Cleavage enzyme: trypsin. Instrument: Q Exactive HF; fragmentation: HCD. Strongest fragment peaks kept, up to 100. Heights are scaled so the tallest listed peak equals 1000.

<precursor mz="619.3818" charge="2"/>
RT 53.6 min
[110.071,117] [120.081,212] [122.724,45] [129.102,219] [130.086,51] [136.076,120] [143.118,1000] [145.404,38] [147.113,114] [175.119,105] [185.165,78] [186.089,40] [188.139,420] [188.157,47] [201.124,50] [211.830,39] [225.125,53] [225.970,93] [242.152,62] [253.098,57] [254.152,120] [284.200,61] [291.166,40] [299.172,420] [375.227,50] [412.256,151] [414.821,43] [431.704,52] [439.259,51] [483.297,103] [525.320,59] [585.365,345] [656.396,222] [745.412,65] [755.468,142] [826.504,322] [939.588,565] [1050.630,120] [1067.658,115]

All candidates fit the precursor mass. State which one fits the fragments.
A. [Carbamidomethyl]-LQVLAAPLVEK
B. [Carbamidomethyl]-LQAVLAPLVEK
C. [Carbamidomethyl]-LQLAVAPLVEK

C ([Carbamidomethyl]-LQLAVAPLVEK). Count of matched b and y ions: 7 for A, 7 for B and 11 for C.

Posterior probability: 85%
Fragment matches:
ion	m/z
y1-H2O	129.102
y1-NH3	130.086
a1	143.118
y1	147.113
internal-QL	242.152
internal-LAV	284.200
b2	299.172
y3	375.227
b3	412.256
internal-PLVE	439.259
b4	483.297
y10-H2O²⁺	525.320
y5	585.365
y6	656.396
y7	755.468
y8	826.504
y9	939.588
y10-NH3	1050.630
y10	1067.658